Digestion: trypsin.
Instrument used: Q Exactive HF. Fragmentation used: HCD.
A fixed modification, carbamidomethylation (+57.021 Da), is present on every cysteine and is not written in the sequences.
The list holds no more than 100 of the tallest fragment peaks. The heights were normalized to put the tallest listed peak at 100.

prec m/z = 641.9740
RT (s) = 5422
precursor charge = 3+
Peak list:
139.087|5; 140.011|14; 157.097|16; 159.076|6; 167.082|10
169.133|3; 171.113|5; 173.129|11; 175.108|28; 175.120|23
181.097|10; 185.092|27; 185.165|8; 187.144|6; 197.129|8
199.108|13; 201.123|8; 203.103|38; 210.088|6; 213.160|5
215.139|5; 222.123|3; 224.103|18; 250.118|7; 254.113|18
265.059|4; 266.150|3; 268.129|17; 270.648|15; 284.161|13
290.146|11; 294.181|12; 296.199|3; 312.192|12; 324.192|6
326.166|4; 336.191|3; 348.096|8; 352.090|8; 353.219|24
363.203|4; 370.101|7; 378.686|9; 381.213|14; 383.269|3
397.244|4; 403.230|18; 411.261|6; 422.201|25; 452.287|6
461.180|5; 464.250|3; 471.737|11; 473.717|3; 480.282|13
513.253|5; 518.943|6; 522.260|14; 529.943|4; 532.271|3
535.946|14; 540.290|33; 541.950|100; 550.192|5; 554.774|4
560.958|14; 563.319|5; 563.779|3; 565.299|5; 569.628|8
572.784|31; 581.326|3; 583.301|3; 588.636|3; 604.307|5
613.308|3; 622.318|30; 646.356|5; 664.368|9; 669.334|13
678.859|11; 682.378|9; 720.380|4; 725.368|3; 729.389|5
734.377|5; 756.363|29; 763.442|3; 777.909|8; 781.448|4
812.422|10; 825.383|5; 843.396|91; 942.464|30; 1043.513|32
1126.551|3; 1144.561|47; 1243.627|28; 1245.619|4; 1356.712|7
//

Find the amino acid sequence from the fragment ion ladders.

A neutral mass of 1922.900 Da follows from the precursor at m/z 641.9740 with charge 3+.

y ions in order from the C-terminus, measured from water plus a proton (19.018):
y1 175.120: +156.102 = R
y2 290.146: +115.026 = D
y3 403.230: +113.084 = L/I
y4 540.290: +137.060 = H
y5 669.334: +129.044 = E
y6 756.363: +87.029 = S
y7 843.396: +87.033 = S
y8 942.464: +99.068 = V
y9 1043.513: +101.049 = T
y10 1144.561: +101.048 = T
y11 1243.627: +99.066 = V
y12 1356.712: +113.085 = L/I
Final y -> MH+: 567.20 = an unresolved gap

b ions: N-terminus first, starting mass one proton (1.007):
b2 203.103: +202.096 = a mass that would fit A + M, or T + T
b3 370.101: +166.998 = S(+79.97)

Across the two ladders, b 370.101 to the complement of y 1356.712: 198.10 = a mass that would fit P + T

Sequence with mass gaps: (202.096 Da)S[+79.9663](198.10 Da)LVTTVSSEHLDR. I and L are not distinguished.

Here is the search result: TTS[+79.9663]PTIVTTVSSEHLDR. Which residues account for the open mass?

Gap 202.096 -> TT (202.095)
Gap 198.10 -> PT (198.100)
Total: 1922.899 Da calculated, 1922.900 Da from the precursor.

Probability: 0.85
Runners-up: T[+79.9663]TSPTIVTTVSSEHLDR (prob. 0.05); TT[+79.9663]SPTIVTTVSSEHLDR (prob. 0.05)
Interpreted peaks (first sequence): int. PT-CO at 171.113, int. VT-CO at 173.129, a2 at 175.108, y1 at 175.120, int. PT-H2O at 181.097, b2-H2O at 185.092, int. IV-CO at 185.165, int. TI-CO at 187.144, int. TI-H2O at 197.129, int. PT at 199.108, int. VT at 201.123, b2 at 203.103, int. IV at 213.160, int. TI at 215.139, int. S[+79.9663]P at 265.059, y4(2+) at 270.648, y2 at 290.146, int. PTI-H2O at 294.181, int. PTI at 312.192, y5-H2O(2+) at 326.166, b3-H2O at 352.090, b3 at 370.101, y6(2+) at 378.686, y3 at 403.230, int. PTIV at 411.261, y7(2+) at 422.201, y8(2+) at 471.737, y9-H2O(2+) at 513.253, y14(3+) at 518.943, y9(2+) at 522.260, y4 at 540.290, b5-H2O at 550.192, y10-H2O(2+) at 563.779, y10(2+) at 572.784, y11-H2O(2+) at 613.308, y11(2+) at 622.318, y5 at 669.334, y12(2+) at 678.859, b7-H3PO4 at 682.378, y13-H2O(2+) at 720.380, y13(2+) at 729.389, y6 at 756.363, y14(2+) at 777.909, y15-H3PO4(2+) at 812.422, y7-H2O at 825.383, y7 at 843.396, y8 at 942.464, y9 at 1043.513, y10-H2O at 1126.551, y10 at 1144.561, y11 at 1243.627, y12 at 1356.712